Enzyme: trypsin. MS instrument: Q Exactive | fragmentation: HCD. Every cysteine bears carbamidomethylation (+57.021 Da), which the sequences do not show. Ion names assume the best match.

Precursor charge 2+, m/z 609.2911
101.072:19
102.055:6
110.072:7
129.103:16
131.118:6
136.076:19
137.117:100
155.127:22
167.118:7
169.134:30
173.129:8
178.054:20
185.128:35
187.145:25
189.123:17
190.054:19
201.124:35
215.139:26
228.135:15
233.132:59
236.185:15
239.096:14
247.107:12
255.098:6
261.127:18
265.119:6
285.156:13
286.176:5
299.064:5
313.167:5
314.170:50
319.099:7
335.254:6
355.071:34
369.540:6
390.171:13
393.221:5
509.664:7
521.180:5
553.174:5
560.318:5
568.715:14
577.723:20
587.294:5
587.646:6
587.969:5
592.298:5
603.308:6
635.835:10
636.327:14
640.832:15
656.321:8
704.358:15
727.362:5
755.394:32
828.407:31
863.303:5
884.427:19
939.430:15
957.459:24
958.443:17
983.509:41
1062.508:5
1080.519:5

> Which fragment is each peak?
233.132 (a2), 314.170 (y2), 185.128 (y1), 828.407 (y7), 957.459 (y8), 101.072 (imm. Q), 261.127 (b2), 939.430 (y8-H2O), 390.171 (b3), 656.321 (y5), 167.118 (y1-H2O), 102.055 (imm. E), 727.362 (y6)

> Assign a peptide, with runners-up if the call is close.
M(ox)IETAQVDER(+10), 99%

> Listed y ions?
y1, y2, y5, y6, y7 and y8.